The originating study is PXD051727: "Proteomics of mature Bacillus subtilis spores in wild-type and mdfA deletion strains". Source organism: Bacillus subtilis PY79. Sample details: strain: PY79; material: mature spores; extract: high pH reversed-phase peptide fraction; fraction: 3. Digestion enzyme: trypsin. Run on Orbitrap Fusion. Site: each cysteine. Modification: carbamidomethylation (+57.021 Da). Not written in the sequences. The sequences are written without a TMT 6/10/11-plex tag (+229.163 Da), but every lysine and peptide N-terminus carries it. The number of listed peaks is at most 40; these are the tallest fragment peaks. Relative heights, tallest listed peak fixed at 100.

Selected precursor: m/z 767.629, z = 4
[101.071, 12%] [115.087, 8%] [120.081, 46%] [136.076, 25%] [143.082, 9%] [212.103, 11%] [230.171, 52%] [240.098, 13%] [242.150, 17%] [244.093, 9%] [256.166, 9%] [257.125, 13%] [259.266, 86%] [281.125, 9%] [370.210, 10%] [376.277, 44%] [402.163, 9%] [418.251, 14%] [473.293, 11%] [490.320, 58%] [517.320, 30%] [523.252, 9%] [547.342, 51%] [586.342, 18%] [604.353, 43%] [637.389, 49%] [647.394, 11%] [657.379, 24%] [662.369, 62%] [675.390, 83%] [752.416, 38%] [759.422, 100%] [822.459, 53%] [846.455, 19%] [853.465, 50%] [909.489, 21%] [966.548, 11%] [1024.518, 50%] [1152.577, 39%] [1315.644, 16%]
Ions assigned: y1 376.277, y2 490.320, y3 637.389, y4 752.416, y5 853.465, y6 966.548, b2 418.251, b3 517.320, b4 604.353, b5 675.390, b6 822.459, b7 909.489, b8 1024.518, b9 1152.577, b10 1315.644, y2-NH3 473.293, b4-H2O 586.342, b5-H2O 657.379, a5 647.394, internal QL 242.150, internal DQ 244.093, internal QQ 257.125, internal TGDQ 402.163, Imm-Q 101.071, Imm-F 120.081, Imm-Y 136.076, whole tag 230.171
Potential peptides:
1. STVSAFSDQYQQETGDQLTDFNK - secure, 99%
Modifications: only the fixed ones
Monoisotopic mass: 3066.4824 Da
Protein: NH(3)-dependent NAD(+) synthetase (nadE, P08164)
Protein positions: 110-132
Species: Bacillus subtilis
Order not fixed by the main ion series: S1-T2, Q11-Q17